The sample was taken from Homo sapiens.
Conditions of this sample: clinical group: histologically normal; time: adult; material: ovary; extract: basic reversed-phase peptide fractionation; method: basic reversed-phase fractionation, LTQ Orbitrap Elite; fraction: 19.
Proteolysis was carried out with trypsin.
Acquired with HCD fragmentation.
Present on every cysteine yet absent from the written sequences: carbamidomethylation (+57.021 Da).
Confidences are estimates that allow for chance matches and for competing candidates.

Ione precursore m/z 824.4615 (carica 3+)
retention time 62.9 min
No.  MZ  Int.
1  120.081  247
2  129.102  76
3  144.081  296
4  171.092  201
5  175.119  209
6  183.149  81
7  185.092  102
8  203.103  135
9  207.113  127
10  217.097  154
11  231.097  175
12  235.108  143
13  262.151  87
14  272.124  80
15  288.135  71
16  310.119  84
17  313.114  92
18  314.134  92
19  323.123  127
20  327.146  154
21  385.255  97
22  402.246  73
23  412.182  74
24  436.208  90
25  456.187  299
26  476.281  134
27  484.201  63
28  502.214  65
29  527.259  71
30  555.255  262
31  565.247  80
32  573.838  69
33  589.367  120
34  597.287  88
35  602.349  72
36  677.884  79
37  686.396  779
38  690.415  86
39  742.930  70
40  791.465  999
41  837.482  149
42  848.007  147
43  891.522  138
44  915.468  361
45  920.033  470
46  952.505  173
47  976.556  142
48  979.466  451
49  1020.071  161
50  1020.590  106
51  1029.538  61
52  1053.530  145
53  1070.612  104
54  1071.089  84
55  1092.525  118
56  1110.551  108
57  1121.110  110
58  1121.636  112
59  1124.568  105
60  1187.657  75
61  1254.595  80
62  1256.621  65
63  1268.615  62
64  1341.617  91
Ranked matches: {"TETTSLGSLPLPAGPPATAPARPLR": 0.99}
Mods: none; Theoretical neutral mass: 2470.3544 Da; Precursor error: +3.4 ppm; Backbone bonds with an ion: 11 of 24; Species: Homo sapiens
Peak assignments: 175.119 -> y1+; 203.103 -> a2+; 231.097 -> b2+; 314.134 -> b3-H2O+; 385.255 -> y3+; 502.214 -> b5-H2O+; 573.838 -> y11++; 602.349 -> y12++; 677.884 -> y14-NH3++; 686.396 -> y14++; 791.465 -> y16++; 848.007 -> y17++; 891.522 -> y18++; 920.033 -> y19++; 1070.612 -> y22++